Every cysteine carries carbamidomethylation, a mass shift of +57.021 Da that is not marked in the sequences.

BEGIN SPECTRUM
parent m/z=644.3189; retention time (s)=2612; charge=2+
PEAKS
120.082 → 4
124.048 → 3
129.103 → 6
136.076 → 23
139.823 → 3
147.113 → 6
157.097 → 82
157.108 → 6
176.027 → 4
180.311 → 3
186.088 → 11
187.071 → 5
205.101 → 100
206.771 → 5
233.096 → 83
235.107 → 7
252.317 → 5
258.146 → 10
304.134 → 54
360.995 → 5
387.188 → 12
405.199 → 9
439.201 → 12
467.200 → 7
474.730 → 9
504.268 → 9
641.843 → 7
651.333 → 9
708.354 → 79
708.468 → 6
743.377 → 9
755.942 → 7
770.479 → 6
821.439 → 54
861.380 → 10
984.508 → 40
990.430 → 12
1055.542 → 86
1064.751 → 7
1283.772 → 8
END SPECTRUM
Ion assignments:
205.10 → a2+
1055.54 → y9+
233.10 → b2+
708.35 → y6+
304.13 → b3+
821.44 → y7+
984.51 → y8+
136.08 → immonium Y
387.19 → y3-H2O+
439.20 → a4+
258.15 → y2-H2O+
504.27 → y4+
651.33 → y5+
405.20 → y3+
235.11 → AY internal
467.20 → b4+
129.10 → y1-H2O+
147.11 → y1+
120.08 → immonium F
Best match: TMAYIGFVEEK
Estimated probability: 99%
Chemical formula: C59H90N12O18S
Monoisotopic mass: 1286.6217 Da
Matched intensity: 74%
Cleavages seen: 8 of 10
Protein's organism: Homo sapiens
Neutral mass: 1286.623 Da
Stretches of unproven order: T1-M2

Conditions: The sample was prepared from Homo sapiens. For these spectra the fragmentation method was HCD.